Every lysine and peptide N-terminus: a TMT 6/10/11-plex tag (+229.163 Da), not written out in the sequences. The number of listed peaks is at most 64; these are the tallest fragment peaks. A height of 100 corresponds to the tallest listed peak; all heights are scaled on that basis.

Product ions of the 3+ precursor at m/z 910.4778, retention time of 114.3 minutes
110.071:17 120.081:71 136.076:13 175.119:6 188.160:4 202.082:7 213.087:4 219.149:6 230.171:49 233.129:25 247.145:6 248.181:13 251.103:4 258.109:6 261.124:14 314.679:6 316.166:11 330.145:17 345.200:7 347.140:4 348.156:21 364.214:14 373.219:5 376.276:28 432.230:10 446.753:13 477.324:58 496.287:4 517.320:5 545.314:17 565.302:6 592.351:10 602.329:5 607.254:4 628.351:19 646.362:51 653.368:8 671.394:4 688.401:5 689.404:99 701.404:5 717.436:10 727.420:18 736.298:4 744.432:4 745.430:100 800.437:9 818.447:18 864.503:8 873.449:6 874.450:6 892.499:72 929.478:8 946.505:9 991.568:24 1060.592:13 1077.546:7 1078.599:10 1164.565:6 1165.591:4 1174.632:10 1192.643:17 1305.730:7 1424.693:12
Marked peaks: 376.276 y1, 477.324 y2, 592.351 y3, 689.404 y4, 818.447 y5, 946.505 y6, 1077.546 y7, 1424.693 y10, 345.200 b1, 432.230 b2, 545.314 b3, 646.362 b4, 745.430 b5, 892.499 b6, 991.568 b7, 1078.599 b8, 1192.643 b9, 1305.730 b10, 671.394 y4-H2O, 800.437 y5-H2O, 929.478 y6-NH3, 628.351 b4-H2O, 727.420 b5-H2O, 1060.592 b8-H2O, 1174.632 b9-H2O, 517.320 a3, 717.436 a5, 864.503 a6, 202.082 int. SN, 213.087 int. PD, 219.149 int. VF-CO, 233.129 int. PY-CO, 247.145 int. VF, 251.103 int. YS, 258.109 int. QE, 261.124 int. PY, 330.145 int. PYS-H2O, 347.140 int. SMQ, 348.156 int. PYS, 607.254 int. PYSMQ, 736.298 int. PYSMQE, 120.081 imm(F), 136.076 imm(Y), 230.171 cleaved tag
Candidate peptides:
  DSITVFVSNLPYSMQEPDTK | 0.99
Chemical formula: C116[13C]8H195N25[15N]2O39S
Calculated mass: 2728.4035 Da
Cleavages seen: 17 of 19
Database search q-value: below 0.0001
Source protein: Spliceosome associated factor 3, U4/U6 recycling protein (SART3, Q15020)
Residues: 702-721
Protein's organism: Homo sapiens
Observed mass: 2728.412 Da

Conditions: The biological material was derived from Homo sapiens. Conditions of this sample: strain: HUDEP2; material: cells; mixed conditions: wild type and HBB knockout. Proteins were proteolysed with trypsin. How were the spectra acquired? On LTQ Orbitrap, using HCD.